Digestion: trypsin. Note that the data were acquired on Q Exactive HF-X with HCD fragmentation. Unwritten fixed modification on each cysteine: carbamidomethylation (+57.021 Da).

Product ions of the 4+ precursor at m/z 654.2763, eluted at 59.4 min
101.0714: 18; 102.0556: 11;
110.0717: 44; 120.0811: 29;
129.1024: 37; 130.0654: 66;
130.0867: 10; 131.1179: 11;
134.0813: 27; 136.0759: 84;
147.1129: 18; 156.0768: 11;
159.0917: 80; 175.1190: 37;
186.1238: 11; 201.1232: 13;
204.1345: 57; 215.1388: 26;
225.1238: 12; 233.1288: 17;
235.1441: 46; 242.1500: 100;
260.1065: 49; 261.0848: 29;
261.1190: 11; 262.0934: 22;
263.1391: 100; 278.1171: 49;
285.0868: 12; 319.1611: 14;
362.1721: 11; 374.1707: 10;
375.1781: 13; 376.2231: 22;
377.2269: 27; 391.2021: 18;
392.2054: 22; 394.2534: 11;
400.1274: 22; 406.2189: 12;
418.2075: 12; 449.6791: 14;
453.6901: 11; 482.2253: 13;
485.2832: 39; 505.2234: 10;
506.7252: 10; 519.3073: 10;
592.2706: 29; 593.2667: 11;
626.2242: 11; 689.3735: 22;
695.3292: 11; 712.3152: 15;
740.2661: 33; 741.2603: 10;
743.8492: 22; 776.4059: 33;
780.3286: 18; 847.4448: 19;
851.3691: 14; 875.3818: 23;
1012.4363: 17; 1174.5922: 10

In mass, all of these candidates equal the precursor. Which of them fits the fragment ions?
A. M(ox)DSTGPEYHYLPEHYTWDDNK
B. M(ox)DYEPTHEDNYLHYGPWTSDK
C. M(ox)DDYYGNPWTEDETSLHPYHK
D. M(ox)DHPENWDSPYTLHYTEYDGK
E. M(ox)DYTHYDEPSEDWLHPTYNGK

Best fit: D

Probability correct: 98%
Interpreted peaks: imm E 102.0556 | imm H 110.0717 | y1-18 129.1024 | y1-17 130.0867 | imm Y 136.0759 | y1 147.1129 | imm W 159.0917 | y2-18 186.1238 | y2 204.1345 | y3 319.1611 | int PYT 362.1721 | b3 400.1274 | y4 482.2253 | y8^2 506.7252 | b5 626.2242 | y6 712.3152 | b6 740.2661 | y12^2 743.8492 | y7 875.3818 | y8 1012.4363